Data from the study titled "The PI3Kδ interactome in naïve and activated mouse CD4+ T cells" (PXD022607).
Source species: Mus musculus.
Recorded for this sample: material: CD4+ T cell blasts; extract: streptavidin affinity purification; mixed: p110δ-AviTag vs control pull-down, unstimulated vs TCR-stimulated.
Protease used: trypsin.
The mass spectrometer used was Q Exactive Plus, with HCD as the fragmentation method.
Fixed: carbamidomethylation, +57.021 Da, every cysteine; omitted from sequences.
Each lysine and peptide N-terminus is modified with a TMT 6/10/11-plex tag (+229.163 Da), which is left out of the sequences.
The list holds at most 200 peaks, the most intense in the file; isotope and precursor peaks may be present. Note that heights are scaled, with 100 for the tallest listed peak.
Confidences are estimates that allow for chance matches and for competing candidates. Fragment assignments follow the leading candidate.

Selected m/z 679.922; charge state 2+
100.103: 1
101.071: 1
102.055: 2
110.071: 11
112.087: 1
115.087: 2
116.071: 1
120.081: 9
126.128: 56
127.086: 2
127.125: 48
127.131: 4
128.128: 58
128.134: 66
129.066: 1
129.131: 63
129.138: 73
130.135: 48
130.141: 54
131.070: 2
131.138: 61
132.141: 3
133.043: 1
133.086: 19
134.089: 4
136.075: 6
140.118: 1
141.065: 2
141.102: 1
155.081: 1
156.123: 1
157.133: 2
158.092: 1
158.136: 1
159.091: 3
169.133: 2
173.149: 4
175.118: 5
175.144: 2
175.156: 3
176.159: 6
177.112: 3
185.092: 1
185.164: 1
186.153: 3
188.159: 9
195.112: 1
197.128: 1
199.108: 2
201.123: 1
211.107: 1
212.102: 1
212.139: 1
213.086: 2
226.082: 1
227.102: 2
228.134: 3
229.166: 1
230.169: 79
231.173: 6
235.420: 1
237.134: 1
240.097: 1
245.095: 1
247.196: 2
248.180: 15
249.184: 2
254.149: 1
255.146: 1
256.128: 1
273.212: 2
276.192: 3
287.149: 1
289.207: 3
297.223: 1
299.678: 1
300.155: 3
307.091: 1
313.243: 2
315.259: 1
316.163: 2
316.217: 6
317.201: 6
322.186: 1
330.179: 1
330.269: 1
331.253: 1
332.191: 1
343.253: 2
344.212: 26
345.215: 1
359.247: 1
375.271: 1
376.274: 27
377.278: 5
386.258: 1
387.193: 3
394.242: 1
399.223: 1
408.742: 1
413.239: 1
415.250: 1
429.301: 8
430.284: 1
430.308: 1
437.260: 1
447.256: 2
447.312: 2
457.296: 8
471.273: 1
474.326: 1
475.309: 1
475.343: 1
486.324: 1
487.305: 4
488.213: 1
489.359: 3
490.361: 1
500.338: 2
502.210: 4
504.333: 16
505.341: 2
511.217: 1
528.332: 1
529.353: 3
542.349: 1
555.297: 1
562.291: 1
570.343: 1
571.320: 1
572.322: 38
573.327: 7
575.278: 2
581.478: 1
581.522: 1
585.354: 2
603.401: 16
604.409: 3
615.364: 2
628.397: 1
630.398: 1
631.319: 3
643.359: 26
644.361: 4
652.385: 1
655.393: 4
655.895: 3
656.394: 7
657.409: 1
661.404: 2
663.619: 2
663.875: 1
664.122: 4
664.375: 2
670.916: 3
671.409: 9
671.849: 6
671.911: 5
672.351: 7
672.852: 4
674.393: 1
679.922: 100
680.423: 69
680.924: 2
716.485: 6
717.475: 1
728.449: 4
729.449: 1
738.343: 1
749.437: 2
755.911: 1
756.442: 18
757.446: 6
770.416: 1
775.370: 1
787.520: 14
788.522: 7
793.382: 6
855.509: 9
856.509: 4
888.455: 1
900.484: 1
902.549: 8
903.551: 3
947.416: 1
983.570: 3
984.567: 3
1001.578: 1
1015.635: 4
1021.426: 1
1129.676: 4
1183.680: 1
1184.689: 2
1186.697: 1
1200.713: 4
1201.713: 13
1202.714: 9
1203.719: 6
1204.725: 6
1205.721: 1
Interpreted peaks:
* 376.274 = y1 +K
* 504.333 = y2 +Q
* 603.401 = y3 +V
* 716.485 = y4 +I
* 787.520 = y5 +A
* 902.549 = y6 +N(+0.98)
* 1015.635 = y7 +L
* 344.212 = b1 +N
* 457.296 = b2 +L
* 572.322 = b3 +N(+0.98)
* 643.359 = b4 +A
* 756.442 = b5 +I
* 855.509 = b6 +V
* 983.570 = b7 +Q
* 359.247 = y1-17
* 486.324 = y2-18
* 487.305 = y2-17
* 555.297 = b3-17
* 316.217 = a1
* 429.301 = a2
* 615.364 = a4
* 728.449 = a5
* 670.916 = parent-18^2
* 671.409 = parent-17^2
* 679.922 = parent^2
* 228.134 = int(VQ)
* 300.155 = int(LN(+0.98)A)
* 399.223 = int(N(+0.98)AIV)
* 413.239 = int(LN(+0.98)AI)
* 101.071 = imm Q
* 230.169 = tag ion
* 126.128 = tag reporter
* 127.125 = tag reporter
* 127.131 = tag reporter
* 128.128 = tag reporter
* 128.134 = tag reporter
* 129.131 = tag reporter
* 129.138 = tag reporter
* 130.135 = tag reporter
* 130.141 = tag reporter
* 131.138 = tag reporter
* 132.141 = tag reporter isotope
* 231.173 = tag ion isotope
* 345.215 = b1 isotope
* 377.278 = y1 isotope
* 430.308 = a2 isotope
* 505.341 = y2 isotope
* 573.327 = b3 isotope
* 604.409 = y3 isotope
* 644.361 = b4 isotope
* 671.911 = parent-17^2 isotope
* 680.423 = parent^2 isotope
* 680.924 = parent^2 2nd isotope
* 729.449 = a5 isotope
* 757.446 = b5 isotope
* 788.522 = y5 isotope
* 856.509 = b6 isotope
* 903.551 = y6 isotope
* 984.567 = b7 isotope
Candidate peptides: {"NLN(+0.98)AIVQK": "99%"}
Intensity explained: 77%
Cleavages seen: 7 of 7
Species: Mus musculus
Neutral mass: 1357.829 Da
Residues the ladder does not order: none